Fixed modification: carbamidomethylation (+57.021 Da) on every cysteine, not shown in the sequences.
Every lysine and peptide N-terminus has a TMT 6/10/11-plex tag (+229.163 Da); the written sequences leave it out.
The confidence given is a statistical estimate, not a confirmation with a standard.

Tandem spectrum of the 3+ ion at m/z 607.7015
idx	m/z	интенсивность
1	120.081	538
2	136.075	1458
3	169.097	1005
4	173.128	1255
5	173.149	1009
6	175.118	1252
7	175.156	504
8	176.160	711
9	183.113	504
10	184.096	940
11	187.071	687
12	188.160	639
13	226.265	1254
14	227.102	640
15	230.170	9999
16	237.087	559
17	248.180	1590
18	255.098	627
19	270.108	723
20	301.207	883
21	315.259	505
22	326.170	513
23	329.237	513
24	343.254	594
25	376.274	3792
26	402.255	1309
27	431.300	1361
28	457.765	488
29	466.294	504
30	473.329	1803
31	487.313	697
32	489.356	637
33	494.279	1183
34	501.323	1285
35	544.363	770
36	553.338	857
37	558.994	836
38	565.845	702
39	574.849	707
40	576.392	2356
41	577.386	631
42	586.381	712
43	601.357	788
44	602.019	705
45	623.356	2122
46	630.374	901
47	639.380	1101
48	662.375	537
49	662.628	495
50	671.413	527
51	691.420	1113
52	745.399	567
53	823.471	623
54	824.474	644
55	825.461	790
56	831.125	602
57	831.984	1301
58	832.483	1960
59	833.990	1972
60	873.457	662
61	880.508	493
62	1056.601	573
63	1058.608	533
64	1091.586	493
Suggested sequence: LKETAEN[Deamidated]SLK
Reliability: firm, 99%
Modifications: deamidation on N7
Chemical formula: C72[13C]12H144N15[15N]3O25
Monoisotopic mass: 1820.0864 Da
Mass error: -2.0 ppm
Share of listed intensity explained: 33%
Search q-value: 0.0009
From protein: Heat shock protein 105 kDa (HSPH1, Q92598)
Location: 125-134
Neutral mass: 1820.083 Da
Order not shown by the fragments: K2-A5
Ions assigned: 230.17 (tag ion), 376.27 (y1), 576.39 (y3), 623.36 (b7²⁺), 501.32 (b5²⁺), 691.42 (y4), 565.85 (b6²⁺), 489.36 (y2), 343.25 (b1), 315.26 (a1)

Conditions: The biological source of the sample is Homo sapiens. The sample: strain: SaOS-2; material: osteosarcoma cells; tmt mix: MST4 overexpression and empty vector control, three replicates each. The protease used was trypsin. Note that the data were acquired on Orbitrap Fusion with HCD fragmentation.